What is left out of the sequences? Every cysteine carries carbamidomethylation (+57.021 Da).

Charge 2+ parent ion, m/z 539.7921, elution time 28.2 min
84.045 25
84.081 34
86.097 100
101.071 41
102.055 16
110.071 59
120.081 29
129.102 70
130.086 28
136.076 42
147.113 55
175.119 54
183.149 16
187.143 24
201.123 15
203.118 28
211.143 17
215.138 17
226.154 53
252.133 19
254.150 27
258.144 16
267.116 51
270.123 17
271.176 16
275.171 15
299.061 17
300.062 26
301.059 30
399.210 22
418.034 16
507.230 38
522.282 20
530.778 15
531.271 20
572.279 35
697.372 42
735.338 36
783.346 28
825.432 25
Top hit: (+26.02)-NLQAQVSHR, 0.75
Annotated peaks: Imm-L/I at 86.097 | Imm-H at 110.071 | y1 at 175.119 | a2 at 226.154 | y6 at 697.372 | Imm-Q at 101.071 | b2 at 254.150 | Imm-Q-NH3 at 84.045 | y7 at 825.432 | y3 at 399.210

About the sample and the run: The sample was taken from Mus musculus. Conditions of this sample: strain: C57BL/6; material: jejunum enterocytes. Digestion: trypsin. The spectra were recorded with HCD fragmentation.